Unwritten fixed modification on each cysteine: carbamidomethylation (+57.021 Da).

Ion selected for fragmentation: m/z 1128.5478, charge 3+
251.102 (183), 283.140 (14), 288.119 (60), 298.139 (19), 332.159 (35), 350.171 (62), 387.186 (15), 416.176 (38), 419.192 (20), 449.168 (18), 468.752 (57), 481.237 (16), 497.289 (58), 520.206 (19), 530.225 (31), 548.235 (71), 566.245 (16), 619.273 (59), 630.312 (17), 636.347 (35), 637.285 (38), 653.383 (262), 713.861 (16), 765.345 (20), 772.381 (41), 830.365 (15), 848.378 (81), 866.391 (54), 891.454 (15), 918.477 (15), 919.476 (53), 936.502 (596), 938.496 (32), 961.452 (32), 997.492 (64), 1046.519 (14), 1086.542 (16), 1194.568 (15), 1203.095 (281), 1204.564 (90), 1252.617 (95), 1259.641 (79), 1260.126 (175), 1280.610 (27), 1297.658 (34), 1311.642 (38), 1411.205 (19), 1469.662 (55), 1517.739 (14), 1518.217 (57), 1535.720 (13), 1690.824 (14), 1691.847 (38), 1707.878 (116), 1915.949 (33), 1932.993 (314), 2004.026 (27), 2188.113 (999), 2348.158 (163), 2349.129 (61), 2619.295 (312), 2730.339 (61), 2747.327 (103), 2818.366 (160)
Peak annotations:
  497.289 y4
  653.383 y5 +R
  936.502 y8 +APD
  468.752 y8++
  1297.658 y11 +VFD
  713.861 y12++ +E
  1707.878 y15 +PAI
  918.477 y16++ +Q
  1932.993 y17 +P
  2004.026 y18 +A
  2188.113 y20 +PS
  2348.158 y21 +C
  1203.095 y22++ +G
  1259.641 y23++ +L
  2619.295 y24 +T
  2747.327 y25 +Q
  2818.366 y26 +A
  1517.739 y28++ +SE
  251.102 b2 +SY
  350.171 b3 +V
  566.245 b5 +SE
  637.285 b6 +A
  765.345 b7 +Q
  866.391 b8 +T
  636.347 y5-NH3
  919.476 y8-NH3
  1915.949 y17-NH3
  1194.568 y22-NH3++
  2730.339 y25-NH3
  332.159 b3-H2O
  419.192 b4-H2O
  548.235 b5-H2O
  619.273 b6-H2O
  848.378 b8-H2O
  961.452 b9-H2O
  288.119 internal SEA
  387.186 internal VSEA
  416.176 internal SEAQ
  481.237 internal PSAPQ
Match: SYVSEAQTLGCPSAPQPAIEVFDAPDRPQPR, confident
Modified residues: only the fixed ones
Chemical formula: C147H227N41O49S
Calculated monoisotopic mass: 3382.6252 Da
Precursor error: -1.1 ppm
Bonds covered: 18 of 30
Measured neutral mass: 3382.622 Da
Order taken from the database: S1-Y2, S4-E5, P12-S13, P17-I19, V21-D23, A24-D26, P28-R31

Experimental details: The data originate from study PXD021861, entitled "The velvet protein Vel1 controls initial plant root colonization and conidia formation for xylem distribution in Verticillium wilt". The specimen is from Verticillium dahliae JR2. The enzyme used for digestion was trypsin. Mass spectrometer used: Q Exactive HF. The software merged each recognised isotope cluster into one peak at charge 1.